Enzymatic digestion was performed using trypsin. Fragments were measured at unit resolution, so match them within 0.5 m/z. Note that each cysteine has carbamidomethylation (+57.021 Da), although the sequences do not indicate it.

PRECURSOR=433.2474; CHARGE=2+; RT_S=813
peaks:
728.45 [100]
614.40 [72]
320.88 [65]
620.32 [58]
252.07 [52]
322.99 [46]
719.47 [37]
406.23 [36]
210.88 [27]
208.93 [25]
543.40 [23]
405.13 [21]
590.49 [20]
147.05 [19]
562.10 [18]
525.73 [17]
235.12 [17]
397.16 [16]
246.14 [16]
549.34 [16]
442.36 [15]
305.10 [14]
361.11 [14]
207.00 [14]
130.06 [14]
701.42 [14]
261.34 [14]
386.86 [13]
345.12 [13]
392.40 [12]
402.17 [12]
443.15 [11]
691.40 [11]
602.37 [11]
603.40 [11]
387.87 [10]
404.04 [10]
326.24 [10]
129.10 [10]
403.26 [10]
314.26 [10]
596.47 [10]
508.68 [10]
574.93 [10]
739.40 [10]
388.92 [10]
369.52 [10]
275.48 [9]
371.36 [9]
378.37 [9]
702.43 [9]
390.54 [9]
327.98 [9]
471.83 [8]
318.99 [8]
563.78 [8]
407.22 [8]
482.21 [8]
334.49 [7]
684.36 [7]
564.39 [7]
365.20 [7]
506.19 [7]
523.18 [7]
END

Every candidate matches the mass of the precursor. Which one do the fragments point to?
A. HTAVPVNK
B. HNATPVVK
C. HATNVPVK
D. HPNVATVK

B, which is HNATPVVK. Compare the matched b and y ions: 7 for A, 13 for B, 9 for C and 7 for D.

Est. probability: 99%
Assignments:
mz,ion
129.10,y1-18
130.06,y1-17
147.05,y1
235.12,b2-17
246.14,y2
252.07,b2
305.10,b3-18
322.99,b3
345.12,y3
365.20,y7^2
406.23,b4-18
442.36,y4
543.40,y5
602.37,b6-18
614.40,y6
620.32,b6
701.42,b7-18
719.47,b7
728.45,y7